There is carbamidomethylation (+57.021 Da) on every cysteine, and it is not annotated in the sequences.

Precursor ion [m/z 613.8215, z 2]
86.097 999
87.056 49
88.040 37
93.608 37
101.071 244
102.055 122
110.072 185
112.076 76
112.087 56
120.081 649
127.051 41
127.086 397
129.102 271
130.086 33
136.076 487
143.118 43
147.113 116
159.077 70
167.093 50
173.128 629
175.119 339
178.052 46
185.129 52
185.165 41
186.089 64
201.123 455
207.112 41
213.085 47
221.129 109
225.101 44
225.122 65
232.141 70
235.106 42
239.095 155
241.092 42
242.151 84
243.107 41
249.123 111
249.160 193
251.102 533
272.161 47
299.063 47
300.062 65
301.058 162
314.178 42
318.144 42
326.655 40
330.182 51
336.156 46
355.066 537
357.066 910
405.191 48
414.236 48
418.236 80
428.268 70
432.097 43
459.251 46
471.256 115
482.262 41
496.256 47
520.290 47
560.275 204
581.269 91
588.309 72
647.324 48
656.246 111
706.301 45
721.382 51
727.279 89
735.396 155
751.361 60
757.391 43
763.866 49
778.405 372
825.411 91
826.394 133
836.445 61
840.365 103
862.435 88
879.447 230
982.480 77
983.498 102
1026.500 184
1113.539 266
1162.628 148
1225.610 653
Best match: ISFTGGTSTGK[+43.0058]K (high)
Mass error: -1.5 ppm | Share of listed intensity explained: 33% | Cleavages seen: 7 of 11 | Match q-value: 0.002 | Organism: Pseudomonas aeruginosa
Interpreted peaks:
147.113	y1
721.382	y7
778.405	y8
879.447	y9
1113.539	y11
201.123	b2
751.361	b8
129.102	y1-H2O
130.086	y1-NH3
459.251	y4-NH3
862.435	y9-NH3
330.182	b3-H2O
173.128	a2
318.144	internal SFT-H2O
336.156	internal SFT
86.097	immonium L/I
120.081	immonium F

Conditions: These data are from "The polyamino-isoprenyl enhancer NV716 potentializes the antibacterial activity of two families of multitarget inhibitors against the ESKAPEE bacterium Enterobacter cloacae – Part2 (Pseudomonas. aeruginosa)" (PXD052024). Species of origin: Pseudomonas aeruginosa BWHPSA046. Sample conditions: strain: PAO1; material: total cell lysate; extract: streptavidin enrichment of desthiobiotin-clicked proteins. The peptides result from digestion with trypsin. Tandem mass spectra were obtained on Q Exactive Plus. Note that fragments of known charge are reported as if singly charged.